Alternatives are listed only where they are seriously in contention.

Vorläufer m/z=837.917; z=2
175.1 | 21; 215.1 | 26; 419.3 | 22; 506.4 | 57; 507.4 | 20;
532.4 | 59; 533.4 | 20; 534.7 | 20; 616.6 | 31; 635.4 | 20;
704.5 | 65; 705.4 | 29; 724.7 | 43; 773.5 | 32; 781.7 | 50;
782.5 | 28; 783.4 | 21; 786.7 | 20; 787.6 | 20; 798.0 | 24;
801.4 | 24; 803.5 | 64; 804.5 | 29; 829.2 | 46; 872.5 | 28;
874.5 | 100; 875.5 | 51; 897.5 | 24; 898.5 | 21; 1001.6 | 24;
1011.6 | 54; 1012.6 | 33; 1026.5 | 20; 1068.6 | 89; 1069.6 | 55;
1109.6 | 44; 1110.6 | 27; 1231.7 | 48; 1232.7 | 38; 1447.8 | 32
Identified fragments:
ion	m/z
y1	175.1
y3	419.3
y4	532.4
y6	704.5
y7	803.5
y8	874.5
y9	1011.6
y9^2	506.4
y10	1068.6
y11	1231.7
y11^2	616.6
y13	1447.8
y13^2	724.7
y14^2	781.7
b7	801.4
b8	872.5
precursor-H2O^2	829.2
y4 iso1	533.4
y6 iso1	705.4
y7 iso1	804.5
y8 iso1	875.5
y9 iso1	1012.6
y10 iso1	1069.6
y11 iso1	1232.7
Putative IDs:
1) INSEYGHAVGDILMR [99%]
Molecular formula: C72H115N21O23S; Intensity explained: 74%; Bonds covered: 11 of 14; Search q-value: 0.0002; Order not shown by the fragments: S3-E4, G10-D11, L13-M14

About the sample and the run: Sample details: organism: enrichment culture (Acetobacterium wieringae and Comamonas sp.); material: cells; medium: H2/bicarbonate minimal medium; treatment: no isoprene; time: 10 days. Proteins were cut into peptides with trypsin. Spectra from Orbitrap Fusion Lumos, fragmentation method HCD. Fragment tolerance: 0.5 m/z.